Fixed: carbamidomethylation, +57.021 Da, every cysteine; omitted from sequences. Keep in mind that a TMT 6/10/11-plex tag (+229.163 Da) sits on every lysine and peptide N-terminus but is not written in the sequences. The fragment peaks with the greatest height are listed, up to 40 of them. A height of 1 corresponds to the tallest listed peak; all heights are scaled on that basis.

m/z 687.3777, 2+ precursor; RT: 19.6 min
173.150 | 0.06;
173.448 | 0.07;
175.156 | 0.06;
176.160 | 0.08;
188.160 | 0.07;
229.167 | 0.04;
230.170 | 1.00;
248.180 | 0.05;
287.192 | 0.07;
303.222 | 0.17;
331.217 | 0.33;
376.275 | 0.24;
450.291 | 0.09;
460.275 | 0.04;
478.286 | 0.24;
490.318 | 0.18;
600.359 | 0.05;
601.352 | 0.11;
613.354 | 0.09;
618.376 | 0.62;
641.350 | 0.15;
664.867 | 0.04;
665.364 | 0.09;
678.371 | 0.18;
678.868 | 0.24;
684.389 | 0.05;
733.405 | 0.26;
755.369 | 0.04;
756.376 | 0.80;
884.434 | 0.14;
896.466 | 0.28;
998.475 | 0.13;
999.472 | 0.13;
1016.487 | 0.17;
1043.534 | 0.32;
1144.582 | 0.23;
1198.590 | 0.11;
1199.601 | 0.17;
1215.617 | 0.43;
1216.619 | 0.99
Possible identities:
1) TFYDQNK (prob. 0.99)
Modifications: only the fixed ones
Calculated monoisotopic mass: 1372.7393 Da
Error: +1.2 ppm
Bonds covered: 6 of 6
Measured neutral mass: 1372.741 Da
Order taken from the database: none
Identified fragments: 230.170 intact tag | 303.222 a1 | 331.217 b1 | 376.275 y1 | 450.291 a2 | 460.275 b2-H2O | 478.286 b2 | 490.318 y2 | 601.352 y3-NH3 | 613.354 a3 | 618.376 y3 | 641.350 b3 | 678.371 prec-H2O(2+) | 678.868 prec-NH3(2+) | 733.405 y4 | 756.376 b4 | 884.434 b5 | 896.466 y5 | 998.475 b6 | 999.472 b6 13C | 1043.534 y6

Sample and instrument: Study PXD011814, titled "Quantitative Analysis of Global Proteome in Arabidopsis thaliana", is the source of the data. Source species: Arabidopsis thaliana. Conditions of this sample: material: seedling. Protease for the digest: trypsin. Setup: Q Exactive, HCD.